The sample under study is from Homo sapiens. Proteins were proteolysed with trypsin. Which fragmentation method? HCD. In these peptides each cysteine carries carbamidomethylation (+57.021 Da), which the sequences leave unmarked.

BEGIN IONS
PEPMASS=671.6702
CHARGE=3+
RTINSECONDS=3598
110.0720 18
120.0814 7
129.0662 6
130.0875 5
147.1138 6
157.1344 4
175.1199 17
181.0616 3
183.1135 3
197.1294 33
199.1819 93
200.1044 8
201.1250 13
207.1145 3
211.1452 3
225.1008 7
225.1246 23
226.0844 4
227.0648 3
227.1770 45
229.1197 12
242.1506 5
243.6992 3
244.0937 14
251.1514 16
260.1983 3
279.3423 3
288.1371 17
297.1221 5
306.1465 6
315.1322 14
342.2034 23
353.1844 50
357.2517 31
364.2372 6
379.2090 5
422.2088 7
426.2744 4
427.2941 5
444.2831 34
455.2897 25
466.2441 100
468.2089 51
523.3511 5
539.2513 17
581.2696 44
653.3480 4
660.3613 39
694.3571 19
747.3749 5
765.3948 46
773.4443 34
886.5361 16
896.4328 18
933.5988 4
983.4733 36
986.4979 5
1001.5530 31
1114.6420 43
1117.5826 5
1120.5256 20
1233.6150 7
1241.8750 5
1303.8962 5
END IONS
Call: (-17.03)-QLQDAQILHSMAIDSGFR (prob. 99%)
Formula: C87H137N25O28S
Precursor mass error: +5.1 ppm
Protein match: tRNA wybutosine-synthesizing protein 3 homolog (TYW3, Q6IPR3)
Location: 111-128
Protein's organism: Homo sapiens
Measured neutral mass: 2011.989 Da
Residues the ladder does not order: Q1-L2, Q6-I7, G16-F17
Peak labels:
mz,ion
110.07,imm H
120.08,imm F
175.12,y1+
197.13,a2+
199.18,internal-IL-CO
200.10,internal-AQ
201.13,internal-ID-CO
207.11,b2-H2O+
225.10,internal-HS
225.12,b2+
227.18,internal-IL
229.12,internal-ID
242.15,internal-LQ
244.09,internal-QD
251.15,internal-LH
315.13,internal-QDA
353.18,b3+
364.24,internal-ILH
379.21,y3+
426.27,internal-AQIL
466.24,y4+
468.21,b4+
539.25,b5+
581.27,y5+
694.36,y6+
747.37,y7-H2O+
765.39,y7+
896.43,y8+
983.47,y9+
1117.58,b10+
1120.53,y10+
1233.62,y11+